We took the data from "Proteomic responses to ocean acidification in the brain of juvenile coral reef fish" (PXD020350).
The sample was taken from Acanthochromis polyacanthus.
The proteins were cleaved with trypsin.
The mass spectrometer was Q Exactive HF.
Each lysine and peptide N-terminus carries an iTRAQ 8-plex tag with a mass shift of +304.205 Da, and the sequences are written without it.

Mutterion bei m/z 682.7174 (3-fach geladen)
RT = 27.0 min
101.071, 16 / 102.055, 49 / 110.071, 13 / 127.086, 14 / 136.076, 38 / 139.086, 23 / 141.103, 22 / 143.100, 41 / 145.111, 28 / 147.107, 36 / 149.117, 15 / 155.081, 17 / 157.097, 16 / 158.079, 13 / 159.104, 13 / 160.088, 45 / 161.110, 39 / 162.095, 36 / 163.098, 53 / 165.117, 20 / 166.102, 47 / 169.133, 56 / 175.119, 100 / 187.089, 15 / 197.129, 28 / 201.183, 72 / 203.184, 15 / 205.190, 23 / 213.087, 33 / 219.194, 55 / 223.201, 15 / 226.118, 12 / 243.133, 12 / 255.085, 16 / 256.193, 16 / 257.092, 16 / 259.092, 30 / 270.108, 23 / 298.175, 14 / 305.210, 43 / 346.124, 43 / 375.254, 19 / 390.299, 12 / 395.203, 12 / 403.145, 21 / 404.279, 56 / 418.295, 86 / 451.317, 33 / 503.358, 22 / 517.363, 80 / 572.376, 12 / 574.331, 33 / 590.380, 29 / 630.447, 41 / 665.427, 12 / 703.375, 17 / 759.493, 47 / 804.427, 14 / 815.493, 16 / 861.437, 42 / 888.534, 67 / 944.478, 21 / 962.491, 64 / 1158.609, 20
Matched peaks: 175.12 [y1 +R]; 574.33 [y5]; 703.38 [y6 +E]; 804.43 [y7 +T]; 861.44 [y8 +G]; 962.49 [y9 +T]; 1158.61 [y11 +PV]; 418.30 [b1 +L]; 517.36 [b2 +V]; 630.45 [b3 +L]; 759.49 [b4 +E]; 888.53 [b5 +E]; 944.48 [y9-H2O]; 390.30 [a1]; 298.18 [internal PVT]; 101.07 [imm Q]; 102.06 [imm E]; 305.21 [cleaved tag]
Candidates:
* LVLEEPVTGTEAQTVR, probability 99%
Mods: only the fixed ones
Calculated monoisotopic mass: 2045.1311 Da
Error: -0.4 ppm
Matched intensity: 38%
Bond coverage: 11 of 15
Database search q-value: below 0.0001
Protein: Anamorsin (CIAPIN1, A0A3Q1EZ64)